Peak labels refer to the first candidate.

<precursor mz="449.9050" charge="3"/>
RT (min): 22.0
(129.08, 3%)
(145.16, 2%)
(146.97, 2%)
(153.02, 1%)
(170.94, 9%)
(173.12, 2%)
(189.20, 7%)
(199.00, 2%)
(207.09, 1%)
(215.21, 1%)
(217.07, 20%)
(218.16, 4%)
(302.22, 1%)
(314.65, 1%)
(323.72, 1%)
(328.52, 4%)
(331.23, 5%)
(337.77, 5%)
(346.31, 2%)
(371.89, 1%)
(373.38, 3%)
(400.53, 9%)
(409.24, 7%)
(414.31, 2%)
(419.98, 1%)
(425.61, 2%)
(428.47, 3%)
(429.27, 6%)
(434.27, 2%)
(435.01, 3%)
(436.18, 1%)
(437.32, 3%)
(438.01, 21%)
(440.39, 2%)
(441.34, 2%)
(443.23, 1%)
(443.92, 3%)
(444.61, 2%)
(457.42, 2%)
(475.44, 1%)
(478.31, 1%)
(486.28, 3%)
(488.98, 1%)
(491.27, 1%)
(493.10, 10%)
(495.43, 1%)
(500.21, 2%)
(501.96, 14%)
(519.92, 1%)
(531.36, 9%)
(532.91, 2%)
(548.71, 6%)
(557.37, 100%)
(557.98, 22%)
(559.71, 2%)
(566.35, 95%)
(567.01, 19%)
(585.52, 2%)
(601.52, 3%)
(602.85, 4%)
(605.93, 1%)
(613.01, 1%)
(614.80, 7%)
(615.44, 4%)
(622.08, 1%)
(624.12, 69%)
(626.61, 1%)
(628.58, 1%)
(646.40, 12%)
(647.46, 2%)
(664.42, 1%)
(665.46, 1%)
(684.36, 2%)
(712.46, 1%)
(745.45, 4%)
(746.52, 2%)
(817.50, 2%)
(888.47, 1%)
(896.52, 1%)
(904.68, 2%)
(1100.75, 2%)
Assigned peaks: y1+ +K = 146.97 | y3+ +IA = 331.23 | y5+ +SL = 531.36 | y6+ +D = 646.40 | y7+ +V = 745.45 | y7++ = 373.38 | y8++ +K = 437.32 | y9++ +E = 501.96 | y10++ +E = 566.35 | y11++ +D = 624.12 | b2+ +TD = 217.07 | b7++ = 409.24 | b11++ = 601.52 | y1-H2O+ = 129.08 | y11-H2O++ = 614.80 | b6-H2O+ = 684.36 | a2+ = 189.20 | b7-H2O++ or b7-NH3++ = 400.53 | y9-H2O++ or y9-NH3++ = 493.10 | y6+ isotope = 647.46 | y7+ isotope = 746.52
First choice: TDEEKVDSLIAK, almost certain
Calculated monoisotopic mass: 1346.6929 Da | Matched intensity: 51% | Backbone bonds with an ion: 9 of 11 | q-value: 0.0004 | From protein: Aldehyde-alcohol dehydrogenase (adhE, A0A136WFY6) | Residues: 805-816 | Species: Anaerotignum neopropionicum

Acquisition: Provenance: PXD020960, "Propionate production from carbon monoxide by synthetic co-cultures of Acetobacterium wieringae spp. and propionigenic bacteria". The study covers Acetobacterium wieringae and Anaerotignum neopropionicum DSM 3847. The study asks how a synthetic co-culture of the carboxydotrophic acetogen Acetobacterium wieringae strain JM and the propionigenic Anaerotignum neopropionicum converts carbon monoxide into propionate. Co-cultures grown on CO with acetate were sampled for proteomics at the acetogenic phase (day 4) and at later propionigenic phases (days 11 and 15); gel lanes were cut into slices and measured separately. The enzyme used for digestion was trypsin. Spectra were acquired by CID fragmentation; the instrument was LTQ Orbitrap. MS2 resolution: low (0.5 m/z tolerance).